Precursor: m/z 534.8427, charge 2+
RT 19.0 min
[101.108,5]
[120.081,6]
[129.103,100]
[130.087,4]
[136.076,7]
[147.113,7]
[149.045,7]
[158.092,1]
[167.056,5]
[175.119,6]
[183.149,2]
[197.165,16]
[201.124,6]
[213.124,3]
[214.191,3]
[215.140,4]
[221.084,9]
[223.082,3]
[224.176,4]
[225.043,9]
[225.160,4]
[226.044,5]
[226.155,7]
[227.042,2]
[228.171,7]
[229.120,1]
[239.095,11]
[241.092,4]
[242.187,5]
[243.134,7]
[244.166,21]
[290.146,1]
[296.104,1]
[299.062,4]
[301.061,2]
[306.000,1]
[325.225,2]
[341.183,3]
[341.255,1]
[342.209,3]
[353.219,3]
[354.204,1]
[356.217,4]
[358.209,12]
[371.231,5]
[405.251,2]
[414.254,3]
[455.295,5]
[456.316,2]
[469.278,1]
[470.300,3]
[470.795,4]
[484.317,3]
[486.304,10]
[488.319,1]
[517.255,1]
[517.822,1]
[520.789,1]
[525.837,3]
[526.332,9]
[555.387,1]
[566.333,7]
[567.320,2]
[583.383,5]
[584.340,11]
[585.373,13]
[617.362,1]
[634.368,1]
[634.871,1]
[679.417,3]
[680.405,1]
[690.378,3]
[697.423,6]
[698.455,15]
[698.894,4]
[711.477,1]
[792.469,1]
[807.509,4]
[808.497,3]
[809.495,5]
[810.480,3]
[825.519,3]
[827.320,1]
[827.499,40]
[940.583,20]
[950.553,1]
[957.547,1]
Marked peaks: {"y1 +K": 147.113, "y2 +P": 244.166, "y3 +N": 358.209, "y4 +K": 486.304, "y5 +V": 585.373, "y6 +I": 698.455, "y7 +E": 827.499, "y7^2": 414.254, "y8 +I": 940.583, "y8^2": 470.795, "b2 +KI": 242.187, "b3 +E": 371.231, "b4 +I": 484.317, "b5 +V": 583.383, "b6 +K": 711.477, "b7 +N": 825.519, "y1-18": 129.103, "y1-17": 130.087, "y2-18": 226.155, "y3-17": 341.183, "y4-17": 469.278, "y7-18": 809.495, "y7-17": 810.480, "y7-18^2": 405.251, "b2-18": 224.176, "b2-17": 225.160, "b3-18": 353.219, "b3-17": 354.204, "b7-18": 807.509, "b7-17": 808.497, "a1": 101.108, "a2": 214.191, "a4": 456.316, "a5": 555.387, "p-18^2": 525.837, "p-17^2": 526.332, "int. IE-28": 215.140, "int. VK": 228.171, "int. IE": 243.134, "int. IVK": 341.255, "int. IEI": 356.217, "int. IVKN": 455.295, "int. EIVK": 470.300}
Proposed sequence: KIEIVKNPK
Assignment confidence: high
Close rivals: none close
Chemical formula: C49H89N13O13; Calculated monoisotopic mass: 1067.6703 Da; Precursor mass error: +0.5 ppm; Bonds covered: 8 of 8; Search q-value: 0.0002; Taxon: Clostridioides difficile; Precursor neutral mass: 1067.671 Da; Order taken from the database: none

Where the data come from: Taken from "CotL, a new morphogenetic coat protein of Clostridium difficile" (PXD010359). The sample was taken from Clostridioides difficile 630. Digested with trypsin. The peptide ions were fragmented by HCD; the mass spectrometer was Q Exactive HF.